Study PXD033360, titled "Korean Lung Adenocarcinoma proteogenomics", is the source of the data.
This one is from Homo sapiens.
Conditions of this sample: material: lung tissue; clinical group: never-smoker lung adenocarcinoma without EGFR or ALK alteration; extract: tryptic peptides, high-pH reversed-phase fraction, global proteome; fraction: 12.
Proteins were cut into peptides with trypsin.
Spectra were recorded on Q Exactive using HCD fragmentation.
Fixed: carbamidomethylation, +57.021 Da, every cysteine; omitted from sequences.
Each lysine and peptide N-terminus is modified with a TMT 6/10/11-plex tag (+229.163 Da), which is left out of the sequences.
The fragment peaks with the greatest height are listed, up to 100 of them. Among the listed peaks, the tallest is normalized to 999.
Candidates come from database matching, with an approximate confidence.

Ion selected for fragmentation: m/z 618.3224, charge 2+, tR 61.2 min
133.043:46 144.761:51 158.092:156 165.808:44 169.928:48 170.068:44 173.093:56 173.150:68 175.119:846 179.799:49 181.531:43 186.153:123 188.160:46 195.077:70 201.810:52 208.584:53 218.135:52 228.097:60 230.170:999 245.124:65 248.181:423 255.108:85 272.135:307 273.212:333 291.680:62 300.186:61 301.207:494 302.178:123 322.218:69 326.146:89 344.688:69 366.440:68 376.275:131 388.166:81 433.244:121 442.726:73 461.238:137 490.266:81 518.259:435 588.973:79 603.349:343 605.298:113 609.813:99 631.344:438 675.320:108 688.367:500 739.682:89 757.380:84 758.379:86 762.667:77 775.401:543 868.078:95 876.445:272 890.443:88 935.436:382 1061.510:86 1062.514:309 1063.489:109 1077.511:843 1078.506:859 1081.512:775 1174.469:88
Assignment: ACGIGSTANR
Confidence: 99%
Next best: none in contention
PTMs: only the fixed ones | Monoisotopic mass: 1234.6291 Da | Bonds covered: 8 of 9 | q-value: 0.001 | Organism: Homo sapiens | Neutral mass: 1234.630 Da | Cleavage: one end was not made by the enzyme | Order not fixed by the main ion series: A8-N9
Fragment matches:
| m/z | ion |
|---|---|
| 175.119 | y1 +R |
| 605.298 | y6 |
| 935.436 | y9 +CGI |
| 301.207 | b1 +A |
| 461.238 | b2 +C |
| 518.259 | b3 +G |
| 631.344 | b4 +I |
| 688.367 | b5 +G |
| 775.401 | b6 +S |
| 876.445 | b7 +T |
| 158.092 | y1-NH3 |
| 272.135 | y2-NH3 |
| 758.379 | y8-NH3 |
| 757.380 | b6-H2O |
| 273.212 | a1 |
| 433.244 | a2 |
| 490.266 | a3 |
| 603.349 | a4 |
| 609.813 | precursor-NH3++ |
| 173.093 | int(TA) |
| 388.166 | int(CGIG) |
| 133.043 | Imm-C(cam) |
| 230.170 | tag ion |